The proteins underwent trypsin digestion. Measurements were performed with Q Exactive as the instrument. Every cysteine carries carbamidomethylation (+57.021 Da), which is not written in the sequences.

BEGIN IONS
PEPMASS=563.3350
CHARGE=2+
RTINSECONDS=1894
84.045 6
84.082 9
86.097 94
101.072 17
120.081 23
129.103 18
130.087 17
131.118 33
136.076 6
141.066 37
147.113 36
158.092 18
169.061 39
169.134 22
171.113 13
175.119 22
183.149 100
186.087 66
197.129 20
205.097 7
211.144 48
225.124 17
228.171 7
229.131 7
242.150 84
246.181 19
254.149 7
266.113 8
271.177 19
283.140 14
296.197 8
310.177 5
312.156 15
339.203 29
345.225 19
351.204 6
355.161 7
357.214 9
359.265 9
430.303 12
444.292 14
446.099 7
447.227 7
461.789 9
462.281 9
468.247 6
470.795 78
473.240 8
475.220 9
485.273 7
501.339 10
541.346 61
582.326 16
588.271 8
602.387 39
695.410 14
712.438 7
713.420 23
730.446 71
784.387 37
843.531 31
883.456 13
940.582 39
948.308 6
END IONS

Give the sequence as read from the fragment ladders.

The precursor at m/z 563.3350 with charge 2+ has a neutral mass of 1124.655 Da.

Start at 19.018 (water plus a proton) and follow the y series from the C-terminus:
y1 147.113: +128.095 = K
y2 246.181: +99.068 = V
y3 359.265: +113.084 = L/I
y4 430.303: +71.038 = A
y5 501.339: +71.036 = A
y6 602.387: +101.048 = T
y7 730.446: +128.059 = Q
y8 843.531: +113.085 = L/I
y9 940.582: +97.051 = P
MH+ - last y ion: 185.08 = a mass that would fit A + N, or G + Q

b series read N-terminus first; origin at a proton (1.007):
b2 186.087: +185.080 = a mass that would fit A + N, or G + Q
b3 283.140: +97.053 = P

That gives [185.080 Da]PLQTAALVK; these steps do not settle the rest. L = Leu or Ile.

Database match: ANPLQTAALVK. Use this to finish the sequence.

185.080 Da is AN, whose residues add up to 185.080.
Its calculated mass is 1124.655 Da, and the precursor gives 1124.655.

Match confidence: 99%
Explained peaks:
84.045 imm. Q-17
84.082 imm. K-17
86.097 imm. L/I
101.072 imm. Q
129.103 y1-18
130.087 y1-17
147.113 y1
158.092 a2
169.061 b2-17
183.149 internal PL-28
186.087 b2
211.144 internal PL
228.171 y2-18
246.181 y2
266.113 b3-17
283.140 b3
339.203 internal PLQ
357.214 y7-17^2
359.265 y3
430.303 y4
461.789 y9-18^2
462.281 y9-17^2
470.795 y9^2
501.339 y5
582.326 internal PLQTAA
602.387 y6
712.438 y7-18
713.420 y7-17
730.446 y7
843.531 y8
940.582 y9
Probably mixed in: LQVPVDYYK [z=2] - b2 242.150, y2 310.177, y3 473.240, y4 588.271, y6 784.387, y7 883.456